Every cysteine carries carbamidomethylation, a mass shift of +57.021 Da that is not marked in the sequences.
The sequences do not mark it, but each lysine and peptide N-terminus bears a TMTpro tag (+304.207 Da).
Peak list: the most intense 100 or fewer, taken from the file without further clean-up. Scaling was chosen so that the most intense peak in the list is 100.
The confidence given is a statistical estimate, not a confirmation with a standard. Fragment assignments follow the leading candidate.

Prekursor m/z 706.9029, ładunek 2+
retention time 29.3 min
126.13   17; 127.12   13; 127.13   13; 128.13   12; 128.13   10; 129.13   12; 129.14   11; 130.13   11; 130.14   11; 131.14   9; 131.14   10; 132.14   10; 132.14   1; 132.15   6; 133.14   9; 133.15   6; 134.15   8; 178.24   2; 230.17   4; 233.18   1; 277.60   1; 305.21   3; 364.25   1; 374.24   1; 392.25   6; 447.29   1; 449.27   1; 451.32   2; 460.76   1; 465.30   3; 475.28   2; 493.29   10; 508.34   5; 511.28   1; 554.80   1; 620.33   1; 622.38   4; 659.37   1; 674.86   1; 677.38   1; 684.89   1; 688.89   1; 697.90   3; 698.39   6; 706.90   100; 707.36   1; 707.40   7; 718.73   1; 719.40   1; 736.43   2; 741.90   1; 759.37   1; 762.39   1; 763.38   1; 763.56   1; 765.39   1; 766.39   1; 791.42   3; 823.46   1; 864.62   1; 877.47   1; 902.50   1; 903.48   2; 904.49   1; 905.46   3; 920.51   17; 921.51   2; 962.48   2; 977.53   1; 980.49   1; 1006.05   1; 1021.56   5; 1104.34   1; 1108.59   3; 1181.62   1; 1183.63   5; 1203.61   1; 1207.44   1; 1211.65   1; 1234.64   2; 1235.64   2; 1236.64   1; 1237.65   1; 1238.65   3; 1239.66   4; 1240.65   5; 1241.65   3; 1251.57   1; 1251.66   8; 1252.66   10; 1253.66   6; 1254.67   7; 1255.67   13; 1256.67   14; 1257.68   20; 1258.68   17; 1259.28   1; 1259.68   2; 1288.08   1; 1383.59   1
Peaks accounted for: y1 +K 451.32, y2 +G 508.34, y3 +N 622.38, y4 +N 736.43, y5 +S 823.46, y6 +P 920.51, y6^2 460.76, y7 +T 1021.56, y7^2 511.28, b1 +S 392.25, b2 +T 493.29, b4 +PS 677.38, b5 +N 791.42, b6 +N 905.46, b7 +G 962.48, y4-17 719.40, y6-18 902.50, y6-17 903.48, b2-18 475.28, b4-18 659.37, a1 364.25, a2 465.30, a6 877.47, precursor-18^2 697.90, precursor-17^2 698.39, precursor^2 706.90, cleaved tag 305.21, reporter ion 126.13, reporter ion 127.12, reporter ion 127.13, reporter ion 128.13, reporter ion 128.13, reporter ion 129.13, reporter ion 129.14, reporter ion 130.13, reporter ion 130.14, reporter ion 131.14, reporter ion 131.14, reporter ion 132.14, reporter ion 132.14, reporter ion 132.15, reporter ion 133.14, reporter ion 133.15, reporter ion 134.15, precursor^2 iso1 707.40, y6-17 iso1 904.49, y6 iso1 921.51
ID: STPSNNGK, 99%
Modified residues: only the fixed ones | Matched intensity: 70% | Protein match: BSD domain-containing protein 1 (BSDC1, Q9NW68) | Species: Homo sapiens | Residues whose order the peaks leave open: none

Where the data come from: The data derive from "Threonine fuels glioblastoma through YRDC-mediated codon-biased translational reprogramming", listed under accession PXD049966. This one is from Homo sapiens. The sample: strain: GSC456; material: glioblastoma stem cells; health: glioblastoma; fraction: 04. Proteolysis: trypsin. Fragment spectra were generated by HCD and measured on Orbitrap Fusion Lumos.